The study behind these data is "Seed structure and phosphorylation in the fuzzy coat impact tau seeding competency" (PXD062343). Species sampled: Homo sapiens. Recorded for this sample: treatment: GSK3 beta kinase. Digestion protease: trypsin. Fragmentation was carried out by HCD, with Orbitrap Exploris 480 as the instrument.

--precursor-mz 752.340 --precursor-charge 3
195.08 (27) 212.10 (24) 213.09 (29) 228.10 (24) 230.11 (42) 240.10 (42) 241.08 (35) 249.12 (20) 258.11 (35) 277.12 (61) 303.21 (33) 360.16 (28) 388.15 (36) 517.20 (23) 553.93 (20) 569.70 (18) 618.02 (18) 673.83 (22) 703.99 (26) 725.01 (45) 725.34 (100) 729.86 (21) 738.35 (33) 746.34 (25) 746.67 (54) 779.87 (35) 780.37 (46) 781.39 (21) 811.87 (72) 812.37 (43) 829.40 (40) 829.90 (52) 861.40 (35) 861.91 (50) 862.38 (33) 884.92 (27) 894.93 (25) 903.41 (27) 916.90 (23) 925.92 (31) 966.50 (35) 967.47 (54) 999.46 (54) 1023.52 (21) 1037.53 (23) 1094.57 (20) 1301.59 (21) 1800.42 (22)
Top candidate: QEFEVM(+15.99)EDHAGTYGLGD(+57.02)RK 0.50; QEFEVM(+15.99)EDH(+57.02)AGTYGLGDRK 0.10; QEFEVM(+15.99)ED(+57.02)HAGTYGLGDRK 0.10
The fragments leave the site open.
Precursor neutral mass: 2253.998 Da
Ion assignments, taking the likeliest candidate:
* 230.11 = a2
* 240.10 = b2-H2O
* 241.08 = b2-NH3
* 249.12 = int EF-CO
* 258.11 = b2
* 277.12 = int EF
* 303.21 = y2
* 388.15 = b3-NH3
* 517.20 = b4-NH3
* 673.83 = y12++
* 738.35 = y13++
* 746.34 = precursor-H2O+++
* 746.67 = precursor-NH3+++
* 779.87 = y14-CH4SO++
* 780.37 = y14-CH4SO++ M+1
* 811.87 = y14++
* 829.40 = y15-CH4SO++
* 829.90 = y15-CH4SO++ M+1
* 861.40 = y15++
* 862.38 = b15++
* 916.90 = y16-H2O++
* 925.92 = y16++
* 966.50 = y8
* 999.46 = y17++
* 1023.52 = y9
* 1094.57 = y10